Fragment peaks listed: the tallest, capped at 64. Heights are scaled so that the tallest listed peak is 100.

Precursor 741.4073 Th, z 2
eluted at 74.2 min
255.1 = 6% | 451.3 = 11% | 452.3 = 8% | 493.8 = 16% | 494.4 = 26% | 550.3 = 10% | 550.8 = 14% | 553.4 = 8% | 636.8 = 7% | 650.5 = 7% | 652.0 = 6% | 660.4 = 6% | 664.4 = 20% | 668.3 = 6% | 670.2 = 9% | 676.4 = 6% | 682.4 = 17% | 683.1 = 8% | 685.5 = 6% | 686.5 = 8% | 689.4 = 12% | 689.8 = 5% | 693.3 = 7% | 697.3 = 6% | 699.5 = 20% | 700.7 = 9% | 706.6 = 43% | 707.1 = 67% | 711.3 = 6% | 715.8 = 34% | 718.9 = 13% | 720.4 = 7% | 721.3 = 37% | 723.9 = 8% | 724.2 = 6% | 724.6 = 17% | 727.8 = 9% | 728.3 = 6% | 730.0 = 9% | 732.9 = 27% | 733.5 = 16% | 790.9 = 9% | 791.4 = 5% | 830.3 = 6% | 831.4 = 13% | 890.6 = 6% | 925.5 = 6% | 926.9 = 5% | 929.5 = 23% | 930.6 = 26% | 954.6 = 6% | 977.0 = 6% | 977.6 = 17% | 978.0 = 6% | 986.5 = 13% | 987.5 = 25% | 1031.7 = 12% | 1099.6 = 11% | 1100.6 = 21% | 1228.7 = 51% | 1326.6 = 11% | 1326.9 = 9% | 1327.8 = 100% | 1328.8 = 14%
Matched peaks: 255.1 is y2, 553.4 is y5, 830.3 is b5, 929.5 is b6, 986.5 is b7, 1099.6 is b8, 1326.6 is b10
Candidate: [TMTpro]-FASGYVGLQVH (moderate, 80%)
Precursor neutral mass: 1480.800 Da

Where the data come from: The origin of the sample is Streptomyces formicae. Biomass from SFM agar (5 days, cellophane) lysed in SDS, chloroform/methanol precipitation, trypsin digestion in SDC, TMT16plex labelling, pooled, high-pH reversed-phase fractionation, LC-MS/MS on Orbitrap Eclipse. Sample conditions: material: whole-cell biomass; medium: SFM agar; time: 5 days growth. Enzymatic digestion was performed using trypsin. The instrument was Orbitrap Eclipse, and the fragmentation method was CID. Fragment masses are of low resolution, good to about 0.5 m/z.